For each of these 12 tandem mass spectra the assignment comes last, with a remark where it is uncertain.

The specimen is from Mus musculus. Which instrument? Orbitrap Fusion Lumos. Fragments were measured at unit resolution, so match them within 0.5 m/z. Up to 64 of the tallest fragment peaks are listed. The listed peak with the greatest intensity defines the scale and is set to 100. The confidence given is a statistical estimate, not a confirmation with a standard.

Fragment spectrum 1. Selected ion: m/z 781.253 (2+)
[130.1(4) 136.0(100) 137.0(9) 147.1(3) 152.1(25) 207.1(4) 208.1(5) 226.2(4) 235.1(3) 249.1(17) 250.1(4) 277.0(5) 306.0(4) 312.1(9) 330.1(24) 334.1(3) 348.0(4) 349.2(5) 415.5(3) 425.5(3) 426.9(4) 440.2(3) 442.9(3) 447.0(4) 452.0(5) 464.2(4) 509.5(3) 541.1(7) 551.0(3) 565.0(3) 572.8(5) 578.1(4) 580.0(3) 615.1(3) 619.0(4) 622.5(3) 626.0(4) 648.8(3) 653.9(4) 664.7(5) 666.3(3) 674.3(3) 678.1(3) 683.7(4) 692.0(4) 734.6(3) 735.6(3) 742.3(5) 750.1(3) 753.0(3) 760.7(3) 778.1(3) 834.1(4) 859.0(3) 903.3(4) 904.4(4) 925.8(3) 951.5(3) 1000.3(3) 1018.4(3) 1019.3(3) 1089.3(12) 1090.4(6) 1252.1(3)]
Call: LYADS(ph)DS(ph)GEDSDK (almost certain, 98%)
Labelled peaks: 130.1 [y1-NH3]; 136.0 [imm. Y]; 147.1 [y1]; 249.1 [a2]; 277.0 [b2]; 330.1 [b3-H2O]; 348.0 [b3]; 349.2 [y3]; 464.2 [y4]; 1000.3 [b9-H3PO4]

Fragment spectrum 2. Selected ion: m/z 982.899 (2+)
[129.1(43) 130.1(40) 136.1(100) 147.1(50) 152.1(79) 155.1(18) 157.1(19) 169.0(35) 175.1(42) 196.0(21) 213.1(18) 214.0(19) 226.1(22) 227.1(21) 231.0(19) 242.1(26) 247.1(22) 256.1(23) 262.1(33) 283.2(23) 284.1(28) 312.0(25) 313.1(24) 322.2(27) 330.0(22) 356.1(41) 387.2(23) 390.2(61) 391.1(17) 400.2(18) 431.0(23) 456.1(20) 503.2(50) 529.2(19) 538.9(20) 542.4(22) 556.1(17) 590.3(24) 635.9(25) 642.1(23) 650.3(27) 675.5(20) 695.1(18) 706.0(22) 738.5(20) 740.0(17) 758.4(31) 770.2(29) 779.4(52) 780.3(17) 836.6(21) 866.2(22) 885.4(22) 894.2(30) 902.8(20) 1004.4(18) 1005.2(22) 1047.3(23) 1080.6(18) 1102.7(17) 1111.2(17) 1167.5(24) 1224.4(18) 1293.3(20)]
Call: VNSSGES(ph)GGESDEFLQSR (about even, 55%); or VNSS(ph)GESGGESDEFLQSR (less likely, 20%); or VNS(ph)SGESGGESDEFLQSR (less likely, 15%); or VNSSGESGGES(ph)DEFLQSR (less likely, 10%)
Labelled peaks (first sequence): 157.1 [y1-H2O]; 175.1 [y1]; 196.0 [b2-H2O]; 214.0 [b2]; 262.1 [y2]; 283.2 [b3-H2O]; 284.1 [b3-NH3]; 390.2 [y3]; 391.1 [y3 iso1]; 503.2 [y4]; 650.3 [y5]; 770.2 [a8]; 779.4 [y6]; 1167.5 [y10]; 1224.4 [y11]

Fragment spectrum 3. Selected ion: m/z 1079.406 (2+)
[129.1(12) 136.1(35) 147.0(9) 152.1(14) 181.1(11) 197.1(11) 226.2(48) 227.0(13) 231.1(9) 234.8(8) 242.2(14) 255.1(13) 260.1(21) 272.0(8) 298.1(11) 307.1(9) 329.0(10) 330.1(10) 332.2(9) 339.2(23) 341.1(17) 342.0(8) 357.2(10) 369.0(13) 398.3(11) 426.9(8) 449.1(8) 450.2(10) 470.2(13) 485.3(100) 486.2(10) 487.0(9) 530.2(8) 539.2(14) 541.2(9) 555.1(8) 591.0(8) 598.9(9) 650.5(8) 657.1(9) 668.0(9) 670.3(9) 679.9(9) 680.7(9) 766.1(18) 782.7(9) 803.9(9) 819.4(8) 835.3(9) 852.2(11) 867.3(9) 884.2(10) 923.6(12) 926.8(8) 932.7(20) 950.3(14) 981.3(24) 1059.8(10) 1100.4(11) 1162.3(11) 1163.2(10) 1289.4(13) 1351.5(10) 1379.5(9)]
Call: RDS(ph)ES(ph)ES(ph)DETPTVPQLK (less likely, 30%); or RDS(ph)ES(ph)ESDET(ph)PTVPQLK (less likely, 30%); or RDS(ph)ESES(ph)DET(ph)PTVPQLK (less likely, 25%)
Labelled peaks (first sequence): 129.1 [a1 or y1-H2O]; 147.0 [y1]; 242.2 [y2-H2O]; 255.1 [b2-NH3]; 260.1 [y2]; 272.0 [b2]; 341.1 [b3-H3PO4]; 470.2 [b4-H3PO4]; 485.3 [y4]; 486.2 [y4 iso1]; 766.1 [b6-H3PO4]; 782.7 [y7]

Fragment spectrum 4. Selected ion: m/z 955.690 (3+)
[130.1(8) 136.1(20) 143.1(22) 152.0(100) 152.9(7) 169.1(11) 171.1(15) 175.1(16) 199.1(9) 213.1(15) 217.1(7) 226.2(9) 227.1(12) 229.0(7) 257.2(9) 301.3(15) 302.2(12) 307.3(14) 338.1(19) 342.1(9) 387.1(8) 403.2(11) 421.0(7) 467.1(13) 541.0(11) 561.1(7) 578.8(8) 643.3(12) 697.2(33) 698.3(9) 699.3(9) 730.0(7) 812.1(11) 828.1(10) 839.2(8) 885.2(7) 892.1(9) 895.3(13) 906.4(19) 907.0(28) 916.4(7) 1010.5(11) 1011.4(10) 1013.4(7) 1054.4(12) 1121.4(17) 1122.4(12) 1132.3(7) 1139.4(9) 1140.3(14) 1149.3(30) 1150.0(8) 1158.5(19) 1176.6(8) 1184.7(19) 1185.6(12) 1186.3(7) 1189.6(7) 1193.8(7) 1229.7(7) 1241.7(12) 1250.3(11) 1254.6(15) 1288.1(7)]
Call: GLMAGGRPEGQYS(ph)EDEDT(ph)DTEEYR (more likely than not, 80%); or GLMAGGRPEGQY(ph)SEDEDT(ph)DTEEYR (less likely, 15%)
Labelled peaks (first sequence): 136.1 [imm. Y]; 143.1 [a2]; 152.0 [b3²⁺]; 171.1 [b2]; 175.1 [y1]; 338.1 [y2]; 467.1 [y3]; 643.3 [b7]; 697.2 [y5]; 698.3 [y5 iso1]; 812.1 [y6]; 895.3 [y7-H3PO4]; 906.4 [y13²⁺]; 1010.5 [y8-H3PO4]; 1054.4 [b11]; 1139.4 [y9-H3PO4]

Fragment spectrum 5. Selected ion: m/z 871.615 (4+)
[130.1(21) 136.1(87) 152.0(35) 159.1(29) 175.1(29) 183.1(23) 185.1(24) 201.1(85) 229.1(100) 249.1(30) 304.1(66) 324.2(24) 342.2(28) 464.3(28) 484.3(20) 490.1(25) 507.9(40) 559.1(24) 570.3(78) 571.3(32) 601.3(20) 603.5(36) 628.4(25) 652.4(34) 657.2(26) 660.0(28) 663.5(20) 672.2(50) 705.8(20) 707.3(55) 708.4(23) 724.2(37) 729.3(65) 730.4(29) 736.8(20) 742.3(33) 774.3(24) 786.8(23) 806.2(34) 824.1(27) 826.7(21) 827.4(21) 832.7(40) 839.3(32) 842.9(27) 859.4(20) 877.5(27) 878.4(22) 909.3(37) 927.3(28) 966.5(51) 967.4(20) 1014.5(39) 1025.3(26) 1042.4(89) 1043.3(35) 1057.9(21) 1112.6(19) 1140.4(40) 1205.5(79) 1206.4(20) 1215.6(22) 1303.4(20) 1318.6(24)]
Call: GTFS(ph)DQELDAQS(ph)LDDEDDSLQHAVHPALNR (highly likely, 90%); or GT(ph)FSDQELDAQS(ph)LDDEDDSLQHAVHPALNR (less likely, 5%)
Labelled peaks (first sequence): 159.1 [b2]; 175.1 [y1]; 490.1 [b5-H3PO4]; 507.9 [y9²⁺]; 570.3 [y5]; 571.3 [y5 iso1]; 628.4 [y11²⁺]; 707.3 [y6]; 708.4 [y6 iso1]; 729.3 [y13²⁺]; 786.8 [y14²⁺]; 806.2 [y7]; 859.4 [y8-H2O]; 877.5 [y8]; 909.3 [y16²⁺]; 966.5 [y17²⁺]; 1014.5 [y9]

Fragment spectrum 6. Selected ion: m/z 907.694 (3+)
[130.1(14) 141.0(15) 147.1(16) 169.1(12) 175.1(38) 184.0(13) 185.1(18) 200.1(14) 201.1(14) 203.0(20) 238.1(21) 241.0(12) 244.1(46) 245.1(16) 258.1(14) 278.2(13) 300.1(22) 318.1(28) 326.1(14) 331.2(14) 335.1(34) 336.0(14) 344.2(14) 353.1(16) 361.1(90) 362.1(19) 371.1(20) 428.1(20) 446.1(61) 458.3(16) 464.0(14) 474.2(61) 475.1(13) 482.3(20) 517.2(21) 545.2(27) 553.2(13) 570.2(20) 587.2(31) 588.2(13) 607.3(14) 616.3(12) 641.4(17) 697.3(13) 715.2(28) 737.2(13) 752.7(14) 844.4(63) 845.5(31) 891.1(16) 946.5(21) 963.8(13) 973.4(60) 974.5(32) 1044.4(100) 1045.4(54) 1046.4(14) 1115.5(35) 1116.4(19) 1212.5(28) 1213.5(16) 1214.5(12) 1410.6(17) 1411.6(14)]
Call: none found

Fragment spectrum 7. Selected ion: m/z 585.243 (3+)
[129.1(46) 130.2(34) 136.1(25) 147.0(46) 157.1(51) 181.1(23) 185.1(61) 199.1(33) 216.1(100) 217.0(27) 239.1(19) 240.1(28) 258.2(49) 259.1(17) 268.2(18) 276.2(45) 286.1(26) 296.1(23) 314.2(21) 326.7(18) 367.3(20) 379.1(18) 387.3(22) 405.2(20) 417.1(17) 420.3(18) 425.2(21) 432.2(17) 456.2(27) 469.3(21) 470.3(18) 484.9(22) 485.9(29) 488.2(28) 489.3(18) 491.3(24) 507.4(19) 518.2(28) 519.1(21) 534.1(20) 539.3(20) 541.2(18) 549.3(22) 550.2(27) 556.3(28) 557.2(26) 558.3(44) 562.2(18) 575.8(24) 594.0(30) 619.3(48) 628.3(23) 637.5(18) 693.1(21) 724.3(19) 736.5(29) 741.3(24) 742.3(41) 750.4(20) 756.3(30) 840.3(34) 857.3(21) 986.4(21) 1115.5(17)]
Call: SPSES(ph)AEETHTLEEK (about even, 55%); or SPS(ph)ESAEETHTLEEK (less likely, 35%)
Labelled peaks (first sequence): 129.1 [y1-H2O]; 147.0 [y1]; 157.1 [a2]; 185.1 [b2]; 276.2 [y2]; 405.2 [y3]; 518.2 [y4]; 541.2 [b6-H3PO4]; 556.3 [y14³⁺]; 558.3 [y9²⁺]; 594.0 [y10²⁺]; 619.3 [y5]; 628.3 [y11-H3PO4²⁺]; 693.1 [y12-H3PO4²⁺]; 736.5 [y13-H3PO4²⁺]; 742.3 [y12²⁺]; 756.3 [y6]; 857.3 [y7]; 986.4 [y8]; 1115.5 [y9]

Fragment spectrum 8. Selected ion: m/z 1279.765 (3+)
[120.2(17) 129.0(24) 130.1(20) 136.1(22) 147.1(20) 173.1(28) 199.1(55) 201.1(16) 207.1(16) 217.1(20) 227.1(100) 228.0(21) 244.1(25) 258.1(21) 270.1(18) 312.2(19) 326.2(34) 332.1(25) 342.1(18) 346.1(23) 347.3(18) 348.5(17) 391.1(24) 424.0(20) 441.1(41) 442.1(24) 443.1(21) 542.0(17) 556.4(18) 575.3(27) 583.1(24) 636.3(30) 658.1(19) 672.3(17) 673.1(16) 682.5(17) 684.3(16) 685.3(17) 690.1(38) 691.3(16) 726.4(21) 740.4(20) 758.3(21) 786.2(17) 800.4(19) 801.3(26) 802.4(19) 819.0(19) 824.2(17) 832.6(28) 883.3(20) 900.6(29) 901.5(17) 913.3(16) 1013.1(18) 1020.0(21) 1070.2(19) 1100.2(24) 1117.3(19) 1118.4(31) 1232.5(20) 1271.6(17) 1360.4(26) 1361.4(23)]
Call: unknown

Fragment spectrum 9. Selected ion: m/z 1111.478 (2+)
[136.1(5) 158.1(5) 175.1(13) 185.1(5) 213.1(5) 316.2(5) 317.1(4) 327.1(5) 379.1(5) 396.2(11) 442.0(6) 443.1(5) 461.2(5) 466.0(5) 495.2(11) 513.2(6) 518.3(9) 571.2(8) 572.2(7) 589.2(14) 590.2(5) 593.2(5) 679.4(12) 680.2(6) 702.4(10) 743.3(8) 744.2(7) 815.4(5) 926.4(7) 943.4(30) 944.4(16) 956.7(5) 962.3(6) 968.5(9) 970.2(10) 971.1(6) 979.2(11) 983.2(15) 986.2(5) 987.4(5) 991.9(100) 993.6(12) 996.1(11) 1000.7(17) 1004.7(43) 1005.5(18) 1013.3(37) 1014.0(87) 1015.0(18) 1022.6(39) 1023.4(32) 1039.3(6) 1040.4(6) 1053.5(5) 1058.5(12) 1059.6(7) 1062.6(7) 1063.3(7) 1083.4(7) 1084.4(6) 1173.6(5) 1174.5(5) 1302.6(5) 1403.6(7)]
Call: S(ph)RTS(ph)VQTEDDQLIAGQSAR (about even, 50%); or S(ph)RTSVQT(ph)EDDQLIAGQSAR (less likely, 15%); or S(ph)RT(ph)SVQTEDDQLIAGQSAR (less likely, 15%); or SRT(ph)S(ph)VQTEDDQLIAGQSAR (less likely, 10%)
Labelled peaks (first sequence): 158.1 [y1-NH3]; 175.1 [y1]; 316.2 [y3-NH3]; 327.1 [b3-H3PO4]; 461.2 [y4]; 518.3 [y5]; 571.2 [y6-H2O]; 589.2 [y6]; 590.2 [y6 iso1]; 593.2 [b5-H3PO4]; 702.4 [y7]; 815.4 [y8]; 926.4 [y9-NH3]; 943.4 [y9]; 944.4 [y9 iso1]; 979.2 [y18-H3PO4²⁺]; 1058.5 [y10]; 1059.6 [y10 iso1]; 1173.6 [y11]; 1302.6 [y12]; 1403.6 [y13]

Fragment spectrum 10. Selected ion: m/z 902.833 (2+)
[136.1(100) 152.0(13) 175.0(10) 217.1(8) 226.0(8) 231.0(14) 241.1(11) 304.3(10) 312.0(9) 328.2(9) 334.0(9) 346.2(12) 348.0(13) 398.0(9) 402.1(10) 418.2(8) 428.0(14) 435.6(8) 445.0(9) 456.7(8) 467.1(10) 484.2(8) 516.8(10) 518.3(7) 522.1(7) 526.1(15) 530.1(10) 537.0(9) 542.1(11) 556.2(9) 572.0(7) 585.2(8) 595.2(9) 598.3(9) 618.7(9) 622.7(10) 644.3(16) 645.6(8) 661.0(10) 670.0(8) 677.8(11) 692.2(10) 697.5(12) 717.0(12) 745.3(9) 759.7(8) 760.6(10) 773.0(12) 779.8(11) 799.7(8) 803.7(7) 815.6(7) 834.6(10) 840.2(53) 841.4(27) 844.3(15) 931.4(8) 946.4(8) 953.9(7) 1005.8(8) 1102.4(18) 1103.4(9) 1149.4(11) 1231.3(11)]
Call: no reliable match

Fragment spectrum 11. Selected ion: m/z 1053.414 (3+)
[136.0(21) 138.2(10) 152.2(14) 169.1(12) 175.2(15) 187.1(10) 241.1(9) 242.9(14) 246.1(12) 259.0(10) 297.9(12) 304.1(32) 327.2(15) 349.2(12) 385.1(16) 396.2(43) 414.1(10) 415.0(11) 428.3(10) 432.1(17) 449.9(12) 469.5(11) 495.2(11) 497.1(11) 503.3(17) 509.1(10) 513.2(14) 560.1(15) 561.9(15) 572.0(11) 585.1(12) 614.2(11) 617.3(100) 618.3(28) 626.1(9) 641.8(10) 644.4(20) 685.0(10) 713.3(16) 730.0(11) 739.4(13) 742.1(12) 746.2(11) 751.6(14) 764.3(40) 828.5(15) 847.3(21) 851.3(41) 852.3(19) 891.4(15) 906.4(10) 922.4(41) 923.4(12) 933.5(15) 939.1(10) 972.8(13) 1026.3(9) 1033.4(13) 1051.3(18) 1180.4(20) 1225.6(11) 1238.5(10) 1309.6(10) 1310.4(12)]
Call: ESQSVLIADGDGS(ph)EVS(ph)DEEEASFPSEER (more likely than not, 80%)
Labelled peaks: 175.2 [y1]; 304.1 [y2]; 432.1 [b4]; 513.2 [b5-H2O]; 617.3 [y5]; 618.3 [y5 iso1]; 644.4 [b6]; 739.4 [b7-H2O]; 764.3 [y6]; 828.5 [b8]; 851.3 [y7]; 852.3 [y7 iso1]; 922.4 [y8]; 923.4 [y8 iso1]; 1051.3 [y9]; 1180.4 [y10]; 1309.6 [y11]

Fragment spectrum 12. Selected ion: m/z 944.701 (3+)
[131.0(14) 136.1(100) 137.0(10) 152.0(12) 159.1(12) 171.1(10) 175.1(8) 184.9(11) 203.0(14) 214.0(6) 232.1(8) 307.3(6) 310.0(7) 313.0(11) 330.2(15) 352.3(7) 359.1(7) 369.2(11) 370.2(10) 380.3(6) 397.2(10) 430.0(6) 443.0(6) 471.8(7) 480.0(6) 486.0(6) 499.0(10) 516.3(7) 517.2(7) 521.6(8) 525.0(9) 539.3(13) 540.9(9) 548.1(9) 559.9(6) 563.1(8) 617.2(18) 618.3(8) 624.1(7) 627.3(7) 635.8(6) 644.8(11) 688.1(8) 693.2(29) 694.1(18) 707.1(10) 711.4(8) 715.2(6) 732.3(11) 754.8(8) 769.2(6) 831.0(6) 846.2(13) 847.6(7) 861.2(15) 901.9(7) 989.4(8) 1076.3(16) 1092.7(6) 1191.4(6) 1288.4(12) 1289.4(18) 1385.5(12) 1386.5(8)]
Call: GTSDSSSGNVSEGDS(ph)PPDSQEDTFHGR (about even, 55%); or GTSDSSSGNVS(ph)EGDSPPDSQEDTFHGR (less likely, 10%); or GTSDS(ph)SSGNVSEGDSPPDSQEDTFHGR (less likely, 10%); or GTSDSS(ph)SGNVSEGDSPPDSQEDTFHGR (less likely, 10%)
Labelled peaks (first sequence): 131.0 [a2]; 159.1 [b2]; 175.1 [y1]; 214.0 [y2-H2O]; 232.1 [y2]; 369.2 [y3]; 397.2 [b9²⁺]; 430.0 [b5-H2O]; 516.3 [y4]; 617.2 [y5]; 618.3 [y5 iso1]; 644.8 [y11²⁺]; 693.2 [y12²⁺]; 732.3 [y6]; 861.2 [y7]; 989.4 [y8]; 1076.3 [y9]; 1191.4 [y10]; 1288.4 [y11]; 1385.5 [y12]; 1386.5 [y12 iso1]